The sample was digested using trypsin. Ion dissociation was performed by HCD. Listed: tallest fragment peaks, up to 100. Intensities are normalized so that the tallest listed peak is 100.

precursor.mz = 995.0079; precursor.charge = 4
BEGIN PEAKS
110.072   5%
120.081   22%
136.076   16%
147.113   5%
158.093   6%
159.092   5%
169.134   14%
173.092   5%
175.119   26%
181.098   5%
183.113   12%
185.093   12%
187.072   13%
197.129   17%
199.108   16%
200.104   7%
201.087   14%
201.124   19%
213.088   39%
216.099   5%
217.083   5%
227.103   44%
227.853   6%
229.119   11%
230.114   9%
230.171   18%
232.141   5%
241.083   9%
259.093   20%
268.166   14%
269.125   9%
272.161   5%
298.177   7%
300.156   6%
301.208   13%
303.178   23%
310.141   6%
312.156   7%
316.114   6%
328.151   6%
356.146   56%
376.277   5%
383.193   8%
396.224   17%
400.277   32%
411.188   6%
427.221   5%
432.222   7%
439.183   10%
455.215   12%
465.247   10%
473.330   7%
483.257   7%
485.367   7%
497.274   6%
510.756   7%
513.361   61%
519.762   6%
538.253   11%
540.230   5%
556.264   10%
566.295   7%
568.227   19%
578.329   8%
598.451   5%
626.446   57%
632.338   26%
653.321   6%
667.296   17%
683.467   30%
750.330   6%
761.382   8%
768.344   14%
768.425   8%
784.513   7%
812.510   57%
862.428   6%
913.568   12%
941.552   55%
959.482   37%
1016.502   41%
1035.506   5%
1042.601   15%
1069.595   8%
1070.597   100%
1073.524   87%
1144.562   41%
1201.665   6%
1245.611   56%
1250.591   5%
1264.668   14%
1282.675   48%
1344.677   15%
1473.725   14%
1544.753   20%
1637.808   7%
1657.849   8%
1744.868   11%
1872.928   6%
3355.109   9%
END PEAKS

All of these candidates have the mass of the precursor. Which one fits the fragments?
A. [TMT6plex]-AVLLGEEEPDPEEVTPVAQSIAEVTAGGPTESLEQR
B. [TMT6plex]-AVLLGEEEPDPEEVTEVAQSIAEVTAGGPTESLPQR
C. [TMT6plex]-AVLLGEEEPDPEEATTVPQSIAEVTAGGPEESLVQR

[TMT6plex]-AVLLGEEEPDPEEVTPVAQSIAEVTAGGPTESLEQR, labeled A.

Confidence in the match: near certain, 99%
Fragment assignments:
158.093  y1-NH3
169.134  int. PV-CO
173.092  int. TA
175.119  y1
181.098  int. TP-H2O
183.113  int. VT-H2O
185.093  int. PD-CO
187.072  int. GE
197.129  int. PV
199.108  int. TP
200.104  int. AQ
201.087  int. AE
201.124  int. VT
213.088  int. PD
216.099  int. QS
217.083  int. ES
227.103  int. EP
229.119  int. EV
230.114  int. TAG
230.171  intact tag
241.083  int. EE-H2O
259.093  int. EE
268.166  int. PVA
272.161  int. SIA
298.177  int. VTP
300.156  int. LGE
301.208  b1
303.178  y2
310.141  int. PDP
316.114  int. GEE
328.151  int. PTE
356.146  int. EEP
396.224  int. PVAQ
400.277  b2
427.221  int. EVTP
432.222  y3
439.183  int. EPDP
455.215  int. PEEV
483.257  int. PVAQS
485.367  a3
513.361  b3
556.264  int. PEEVT
568.227  int. PDPEE
598.451  a4
626.446  b4
632.338  y5
667.296  int. PDPEEV
683.467  b5
761.382  y6
784.513  a6
812.510  b6
862.428  y7
941.552  b7
959.482  y8
1016.502  y9
1042.601  a8
1070.597  b8
1073.524  y10
1144.562  y11
1245.611  y12
1264.668  b10-H2O
1282.675  b10
1344.677  y13
1473.725  y14
1544.753  y15
1637.808  b13
1657.849  y16
1744.868  y17
1872.928  y18